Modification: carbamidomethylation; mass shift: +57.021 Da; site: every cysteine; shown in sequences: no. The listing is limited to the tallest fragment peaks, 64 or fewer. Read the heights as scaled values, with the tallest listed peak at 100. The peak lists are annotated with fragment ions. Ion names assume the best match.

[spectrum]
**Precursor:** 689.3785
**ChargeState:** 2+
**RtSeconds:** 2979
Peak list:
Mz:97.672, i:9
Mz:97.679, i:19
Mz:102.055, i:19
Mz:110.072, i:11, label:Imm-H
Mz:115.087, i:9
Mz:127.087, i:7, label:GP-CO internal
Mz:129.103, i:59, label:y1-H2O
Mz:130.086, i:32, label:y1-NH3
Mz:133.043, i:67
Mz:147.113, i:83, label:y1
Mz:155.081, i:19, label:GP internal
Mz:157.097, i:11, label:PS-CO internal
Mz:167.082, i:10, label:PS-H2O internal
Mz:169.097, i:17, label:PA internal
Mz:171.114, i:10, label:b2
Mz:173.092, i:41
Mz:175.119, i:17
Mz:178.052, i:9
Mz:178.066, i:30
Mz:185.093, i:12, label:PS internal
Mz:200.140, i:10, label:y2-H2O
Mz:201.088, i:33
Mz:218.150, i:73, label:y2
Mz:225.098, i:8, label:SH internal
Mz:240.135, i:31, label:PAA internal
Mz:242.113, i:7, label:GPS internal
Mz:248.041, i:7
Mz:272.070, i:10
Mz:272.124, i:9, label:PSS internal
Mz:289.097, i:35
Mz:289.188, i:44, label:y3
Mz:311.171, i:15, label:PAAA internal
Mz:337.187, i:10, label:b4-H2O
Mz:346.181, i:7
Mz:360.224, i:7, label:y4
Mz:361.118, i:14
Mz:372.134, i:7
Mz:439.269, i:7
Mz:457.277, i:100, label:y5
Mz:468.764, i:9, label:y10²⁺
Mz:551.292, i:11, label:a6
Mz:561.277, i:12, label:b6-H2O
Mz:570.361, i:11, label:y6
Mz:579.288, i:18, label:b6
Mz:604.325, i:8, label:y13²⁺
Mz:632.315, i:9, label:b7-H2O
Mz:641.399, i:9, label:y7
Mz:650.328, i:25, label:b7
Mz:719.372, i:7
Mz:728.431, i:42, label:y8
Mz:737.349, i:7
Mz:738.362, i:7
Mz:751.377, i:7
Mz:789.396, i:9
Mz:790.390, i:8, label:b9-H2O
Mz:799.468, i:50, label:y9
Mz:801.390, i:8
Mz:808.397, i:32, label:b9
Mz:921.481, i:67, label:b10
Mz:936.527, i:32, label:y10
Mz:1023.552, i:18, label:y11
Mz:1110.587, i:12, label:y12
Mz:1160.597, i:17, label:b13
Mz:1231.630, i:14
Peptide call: LGPSSHASALPAAAK - 99%
Calculated monoisotopic mass: 1376.7412 Da
Error: +0.9 ppm
Cleavages seen: 13 of 14
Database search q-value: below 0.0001
From protein: Uncharacterized protein (LtaPh_3510900, A0A640KU04)
Location: 143-157
Measured neutral mass: 1376.742 Da

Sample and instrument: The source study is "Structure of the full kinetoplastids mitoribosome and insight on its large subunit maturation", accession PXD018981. Organisms in this study: Leishmania tarentolae and Trypanosoma cruzi cruzi. For digestion, trypsin was used. Run on Q Exactive, fragmented with HCD.